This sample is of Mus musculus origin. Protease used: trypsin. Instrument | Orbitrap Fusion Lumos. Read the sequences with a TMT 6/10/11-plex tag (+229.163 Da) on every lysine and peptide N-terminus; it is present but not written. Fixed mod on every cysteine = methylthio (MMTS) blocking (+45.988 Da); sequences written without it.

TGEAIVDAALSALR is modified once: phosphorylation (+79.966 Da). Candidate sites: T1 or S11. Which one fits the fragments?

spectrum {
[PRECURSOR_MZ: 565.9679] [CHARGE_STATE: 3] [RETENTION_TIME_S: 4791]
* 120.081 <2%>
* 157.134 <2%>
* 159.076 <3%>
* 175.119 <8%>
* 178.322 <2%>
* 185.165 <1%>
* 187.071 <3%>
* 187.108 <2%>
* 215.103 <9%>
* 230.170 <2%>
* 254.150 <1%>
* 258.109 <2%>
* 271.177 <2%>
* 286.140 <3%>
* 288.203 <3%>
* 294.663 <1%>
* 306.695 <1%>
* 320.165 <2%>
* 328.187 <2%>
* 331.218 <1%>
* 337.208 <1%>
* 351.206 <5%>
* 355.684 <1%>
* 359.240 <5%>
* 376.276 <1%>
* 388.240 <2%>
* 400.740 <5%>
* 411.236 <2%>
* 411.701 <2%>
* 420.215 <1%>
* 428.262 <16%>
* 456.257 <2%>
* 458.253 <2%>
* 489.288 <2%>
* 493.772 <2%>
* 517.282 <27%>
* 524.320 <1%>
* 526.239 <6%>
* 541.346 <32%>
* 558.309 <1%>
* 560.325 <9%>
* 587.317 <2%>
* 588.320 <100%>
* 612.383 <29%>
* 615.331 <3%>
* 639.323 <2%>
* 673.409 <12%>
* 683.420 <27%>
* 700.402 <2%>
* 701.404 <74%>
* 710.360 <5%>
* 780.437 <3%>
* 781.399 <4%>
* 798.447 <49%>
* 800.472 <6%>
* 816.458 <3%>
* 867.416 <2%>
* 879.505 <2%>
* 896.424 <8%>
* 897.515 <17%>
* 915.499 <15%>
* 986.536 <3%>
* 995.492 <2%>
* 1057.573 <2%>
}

b3 at 517.282, b4 at 588.320 and b5 at 701.404: consistent with S11, not with T1. Site = S11; peptide = TGEAIVDAALS(ph)ALR.

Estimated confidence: firm
Fragment annotation: 159.08 is int(GE-CO) | 175.12 is y1 | 187.07 is int(GE) | 187.11 is int(VD-CO) | 215.10 is int(VD) | 230.17 is intact tag | 258.11 is int(GEA) | 271.18 is y2-NH3 | 286.14 is int(VDA) | 288.20 is y2 | 306.70 is y6-H3PO4²⁺ | 320.17 is y5²⁺ | 328.19 is int(IVD) | 331.22 is b1 | 355.68 is y6²⁺ | 359.24 is y3 | 388.24 is b2 | 428.26 is y4-H3PO4 | 489.29 is a3 | 517.28 is b3 | 526.24 is y4 | 541.35 is y5-H3PO4 | 560.33 is a4 | 588.32 is b4 | 612.38 is y6-H3PO4 | 639.32 is y5 | 673.41 is a5 | 683.42 is y7-H3PO4 | 701.40 is b5 | 710.36 is y6 | 781.40 is y7 | 798.45 is y8-H3PO4 | 800.47 is b6 | 896.42 is y8 | 897.52 is y9-H3PO4 | 915.50 is b7 | 986.54 is b8 | 995.49 is y9 | 1057.57 is b9